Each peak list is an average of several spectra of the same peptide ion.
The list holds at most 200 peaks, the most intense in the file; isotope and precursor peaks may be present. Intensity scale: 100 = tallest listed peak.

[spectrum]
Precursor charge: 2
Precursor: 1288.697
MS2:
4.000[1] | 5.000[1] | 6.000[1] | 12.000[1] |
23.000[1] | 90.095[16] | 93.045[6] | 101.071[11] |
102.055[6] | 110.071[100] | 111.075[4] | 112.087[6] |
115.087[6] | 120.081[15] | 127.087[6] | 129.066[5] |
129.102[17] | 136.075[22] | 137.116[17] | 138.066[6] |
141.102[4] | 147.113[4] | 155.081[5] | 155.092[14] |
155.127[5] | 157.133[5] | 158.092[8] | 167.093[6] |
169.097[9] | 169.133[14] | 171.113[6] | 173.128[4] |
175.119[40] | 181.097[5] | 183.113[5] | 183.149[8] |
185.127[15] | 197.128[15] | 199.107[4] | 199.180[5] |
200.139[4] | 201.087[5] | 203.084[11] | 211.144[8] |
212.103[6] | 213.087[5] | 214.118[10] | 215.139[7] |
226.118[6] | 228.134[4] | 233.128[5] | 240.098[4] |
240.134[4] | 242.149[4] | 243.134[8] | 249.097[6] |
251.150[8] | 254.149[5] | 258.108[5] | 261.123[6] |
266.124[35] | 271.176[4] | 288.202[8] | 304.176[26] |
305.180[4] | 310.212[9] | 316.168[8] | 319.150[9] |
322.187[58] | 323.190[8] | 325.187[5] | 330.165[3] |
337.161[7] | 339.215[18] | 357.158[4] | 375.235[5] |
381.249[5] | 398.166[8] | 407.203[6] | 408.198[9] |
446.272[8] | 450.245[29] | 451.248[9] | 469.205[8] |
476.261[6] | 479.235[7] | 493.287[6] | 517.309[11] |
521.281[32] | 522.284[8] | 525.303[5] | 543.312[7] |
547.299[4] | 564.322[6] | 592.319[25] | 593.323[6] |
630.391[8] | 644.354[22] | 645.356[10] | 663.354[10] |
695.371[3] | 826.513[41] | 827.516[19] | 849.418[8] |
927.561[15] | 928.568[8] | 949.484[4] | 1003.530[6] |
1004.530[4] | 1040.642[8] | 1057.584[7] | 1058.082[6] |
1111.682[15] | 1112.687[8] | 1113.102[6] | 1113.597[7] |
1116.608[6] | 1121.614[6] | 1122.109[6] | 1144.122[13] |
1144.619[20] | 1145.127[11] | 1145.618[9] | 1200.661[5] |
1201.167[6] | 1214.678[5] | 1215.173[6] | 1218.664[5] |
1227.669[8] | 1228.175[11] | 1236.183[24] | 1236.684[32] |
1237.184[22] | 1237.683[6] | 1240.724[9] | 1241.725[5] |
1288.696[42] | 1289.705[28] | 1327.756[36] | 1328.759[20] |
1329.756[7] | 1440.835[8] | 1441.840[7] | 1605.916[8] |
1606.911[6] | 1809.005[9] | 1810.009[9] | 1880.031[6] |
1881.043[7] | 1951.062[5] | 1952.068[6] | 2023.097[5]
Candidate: ALHQAAAGEM[+57.0215]VLSEALTPVLAASLR
Certainty: near certain
Modifications: carbamidomethylation on M10; Molecular formula: C112H190N32O35S; Calculated mass: 2575.3792 Da; Bonds covered: 20 of 24; From protein: Nitrate/nitrite response regulator protein NarL (narL, P0AF28); Species: Escherichia coli
Ions assigned:
101.071	imm. Q
102.055	imm. E
110.071	imm. H
111.075	imm. H isotope
112.087	imm. R-NH3
129.066	internal AG
157.133	a2+
158.092	y1-NH3+
169.133	internal PV-CO
171.113	internal TP-CO
175.119	y1+
181.097	internal TP-H2O
185.127	b2+
197.128	internal PV
199.107	internal TP
201.087	internal EA
214.118	internal AAA
215.139	internal LT
240.098	internal AGE-H2O
251.150	internal LH
258.108	internal AGE
266.124	internal HQ
271.176	y2-NH3+
288.202	y2+
304.176	b3-H2O+
305.180	b3-H2O+ isotope
310.212	internal PVL
322.187	b3+
323.190	b3+ isotope
330.165	internal LSE
337.161	internal HQA
375.235	y3+
381.249	internal PVLA
408.198	internal HQAA
446.272	y4+
450.245	b4+
451.248	b4+ isotope
493.287	a5+
517.309	y5+
521.281	b5+
522.284	b5+ isotope
564.322	a6+
592.319	b6+
593.323	b6+ isotope
630.391	y6+
663.354	b7+
826.513	y8+
827.516	y8+ isotope
849.418	b9+
927.561	y9+
928.568	y9+ isotope
1040.642	y10+
1111.682	y11+
1112.687	y11+ isotope
1240.724	y12+
1241.725	y12+ isotope
1288.696	precursor++
1327.756	y13+
1328.759	y13+ isotope
1329.756	y13+ 2nd isotope
1440.835	y14+
1441.840	y14+ isotope

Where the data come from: The origin of the sample is Escherichia coli. Acquired with HCD fragmentation.